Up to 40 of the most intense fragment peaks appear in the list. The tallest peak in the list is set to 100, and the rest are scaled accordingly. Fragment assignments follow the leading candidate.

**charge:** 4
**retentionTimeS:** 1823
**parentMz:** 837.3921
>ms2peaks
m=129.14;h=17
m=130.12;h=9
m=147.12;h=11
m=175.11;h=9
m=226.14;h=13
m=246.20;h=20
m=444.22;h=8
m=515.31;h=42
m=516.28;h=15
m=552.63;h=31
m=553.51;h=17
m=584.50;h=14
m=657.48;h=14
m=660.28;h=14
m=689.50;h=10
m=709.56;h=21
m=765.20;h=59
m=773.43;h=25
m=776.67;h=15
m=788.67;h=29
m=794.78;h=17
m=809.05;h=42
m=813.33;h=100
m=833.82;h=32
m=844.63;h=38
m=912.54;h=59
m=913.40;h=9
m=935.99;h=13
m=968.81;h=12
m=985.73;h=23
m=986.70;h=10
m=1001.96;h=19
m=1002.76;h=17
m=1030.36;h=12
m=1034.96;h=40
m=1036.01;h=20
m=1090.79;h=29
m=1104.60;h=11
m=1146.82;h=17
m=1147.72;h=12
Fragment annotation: 129.14 y1-H2O+, 147.12 y1+, 226.14 b3-H2O+, 246.20 y2+, 444.22 b5+, 515.31 y5+, 516.28 y5+ iso1, 584.50 y11++ or y6-H3PO4+, 657.48 b19+++, 689.50 y13++, 809.05 b15++, 813.33 parent-H3PO4++++, 844.63 b16++, 912.54 b18-H2O++ or b27-H3PO4+++, 968.81 y27+++, 985.73 b19++, 1030.36 y10+, 1034.96 b31-H3PO4+++ or b30+++, 1090.79 b21++
Candidates: {"ATAAEVLKHQEETAHAPGQPLHCSTGS[Phospho]PGDVK": 0.75, "ATAAEVLKHQEETAHAPGQPLHCS[Phospho]TGSPGDVK": 0.05}

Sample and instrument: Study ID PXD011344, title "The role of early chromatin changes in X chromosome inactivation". Sample organism: Mus musculus. Recorded for this sample: strain: TX1072 female embryonic stem cell line or derived clone; material: embryonic stem cell nuclear extract; extract: anti-FLAG immunoprecipitation, on-bead digest. Digested with trypsin. Recorded with HCD fragmentation (instrument: Orbitrap Fusion). Expect fragment mass errors of up to 0.5 m/z.